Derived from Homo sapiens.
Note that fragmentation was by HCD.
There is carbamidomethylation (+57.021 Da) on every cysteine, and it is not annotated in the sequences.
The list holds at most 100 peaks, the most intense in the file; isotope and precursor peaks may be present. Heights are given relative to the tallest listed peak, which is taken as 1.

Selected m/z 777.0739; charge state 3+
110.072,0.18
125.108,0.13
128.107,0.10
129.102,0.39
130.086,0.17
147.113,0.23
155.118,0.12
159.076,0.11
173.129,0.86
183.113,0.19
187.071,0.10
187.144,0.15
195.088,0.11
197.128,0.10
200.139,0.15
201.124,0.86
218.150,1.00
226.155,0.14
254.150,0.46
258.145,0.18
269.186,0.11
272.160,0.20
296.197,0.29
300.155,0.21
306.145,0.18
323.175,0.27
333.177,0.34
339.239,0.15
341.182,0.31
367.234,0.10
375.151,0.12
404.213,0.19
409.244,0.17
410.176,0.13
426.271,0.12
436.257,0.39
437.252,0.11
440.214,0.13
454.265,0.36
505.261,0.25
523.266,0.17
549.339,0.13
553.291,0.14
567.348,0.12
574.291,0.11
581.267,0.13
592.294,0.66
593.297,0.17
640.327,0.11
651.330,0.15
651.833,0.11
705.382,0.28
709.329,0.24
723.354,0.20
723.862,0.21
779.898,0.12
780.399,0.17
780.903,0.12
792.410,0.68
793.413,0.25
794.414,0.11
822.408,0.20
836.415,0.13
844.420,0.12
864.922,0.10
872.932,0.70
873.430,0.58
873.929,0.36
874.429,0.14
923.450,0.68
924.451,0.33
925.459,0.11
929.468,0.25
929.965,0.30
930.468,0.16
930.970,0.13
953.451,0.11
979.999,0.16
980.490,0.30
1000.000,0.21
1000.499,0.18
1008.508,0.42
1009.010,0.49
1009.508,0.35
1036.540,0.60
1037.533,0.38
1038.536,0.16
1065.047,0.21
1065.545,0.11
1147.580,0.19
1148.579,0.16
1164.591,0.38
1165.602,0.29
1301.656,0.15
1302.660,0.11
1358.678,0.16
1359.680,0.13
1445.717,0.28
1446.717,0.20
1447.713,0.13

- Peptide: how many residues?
  Number of residues: 23.

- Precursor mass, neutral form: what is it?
  It is 2328.200 Da, since (m/z − 1.00728) × 3 gives that value.

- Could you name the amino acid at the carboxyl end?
  Lysine (K).

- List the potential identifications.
  * LSLGTLGEISGHQLMSLSTADAK	99%

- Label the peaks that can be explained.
  Imm-H	110.072
y1-H2O	129.102
y1-NH3	130.086
y1	147.113
int(GT)	159.076
a2	173.129
b2-H2O	183.113
int(GE)	187.071
int(GH)	195.088
y2-H2O	200.139
b2	201.124
y2	218.150
int(LGT-H2O)	254.150
int(SLG)	258.145
int(LGT)	272.160
b3-H2O	296.197
int(LGE)	300.155
y3	333.177
int(STAD)	375.151
y4	404.213
int(SGHQ)	410.176
b5-H2O	454.265
y5	505.261
b6-H2O	567.348
y6-H2O	574.291
y6	592.294
y6 isotope	593.297
y12++	651.330
y12++ isotope	651.833
y7	705.382
y14++	723.354
y14++ isotope	723.862
y15++	779.898
y15++ isotope	780.399
y15++ 2nd isotope	780.903
y8	792.410
y8 isotope	793.413
y8 2nd isotope	794.414
y16++	844.420
y17++	872.932
y17++ isotope	873.430
y17++ 2nd isotope	873.929
y17++ 3rd isotope	874.429
y9	923.450
y9 isotope	924.451
y9 2nd isotope	925.459
y18++	929.468
y18++ isotope	929.965
y18++ 2nd isotope	930.468
y18++ 3rd isotope	930.970
y19++	979.999
y20-NH3++	1000.000
y20-NH3++ isotope	1000.499
y20++	1008.508
y20++ isotope	1009.010
y20++ 2nd isotope	1009.508
y10	1036.540
y21++	1065.047
y21++ isotope	1065.545
y11-NH3	1147.580
y11-NH3 isotope	1148.579
y11	1164.591
y11 isotope	1165.602
y12	1301.656
y12 isotope	1302.660
y13	1358.678
y13 isotope	1359.680
y14	1445.717
y14 isotope	1446.717
y14 2nd isotope	1447.713

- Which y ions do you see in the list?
  y1, y2, y3, y4, y5, y6, y7, y8, y9, y10, y11, y12, y13, y14, y15, y16, y17, y18, y19, y20 and y21.